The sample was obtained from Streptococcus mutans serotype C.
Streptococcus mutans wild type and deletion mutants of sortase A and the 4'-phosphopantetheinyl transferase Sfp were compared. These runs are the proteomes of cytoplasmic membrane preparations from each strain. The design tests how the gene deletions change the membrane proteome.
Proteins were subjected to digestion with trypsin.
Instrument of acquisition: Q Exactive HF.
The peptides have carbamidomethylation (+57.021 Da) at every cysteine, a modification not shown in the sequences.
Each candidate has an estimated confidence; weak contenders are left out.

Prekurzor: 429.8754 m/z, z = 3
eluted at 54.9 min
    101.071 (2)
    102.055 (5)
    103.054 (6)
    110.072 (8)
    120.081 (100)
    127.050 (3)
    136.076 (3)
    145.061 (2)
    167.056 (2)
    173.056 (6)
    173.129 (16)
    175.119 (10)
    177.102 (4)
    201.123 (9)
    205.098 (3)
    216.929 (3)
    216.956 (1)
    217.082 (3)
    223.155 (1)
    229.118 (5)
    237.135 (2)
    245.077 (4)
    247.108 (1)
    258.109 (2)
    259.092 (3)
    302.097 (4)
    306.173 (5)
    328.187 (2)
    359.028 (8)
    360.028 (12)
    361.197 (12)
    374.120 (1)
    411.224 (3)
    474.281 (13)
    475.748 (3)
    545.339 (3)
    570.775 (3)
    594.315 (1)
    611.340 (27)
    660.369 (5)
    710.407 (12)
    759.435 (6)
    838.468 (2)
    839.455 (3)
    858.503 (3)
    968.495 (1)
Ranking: {"FGDEQ(+0.98)VHIWR": "95%"}
Formula: C59H82N16O17 | Monoisotopic mass: 1286.6044 Da | Error: -0.0 ppm | Matched intensity: 75% | Bond coverage: 9 of 9 | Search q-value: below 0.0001 | Source protein: 2,3-bisphosphoglycerate-dependent phosphoglycerate mutase (gpmA, P59161) | Location: 105-114
Assignments:
175.119  y1
361.197  y2
474.281  y3
611.340  y4
306.173  y4²⁺
710.407  y5
839.455  y6
968.495  y7
570.775  y9²⁺
205.098  b2
594.315  y4-NH3
475.748  y7-H2O²⁺
177.102  a2
145.061  internal GD-CO
173.056  internal GD
201.123  internal Q(+0.98)V-CO
217.082  internal DE-CO
229.118  internal Q(+0.98)V
237.135  internal VH
245.077  internal DE
259.092  internal EQ(+0.98)
302.097  internal GDE
374.120  internal DEQ(+0.98)
102.055  immonium E
110.072  immonium H
120.081  immonium F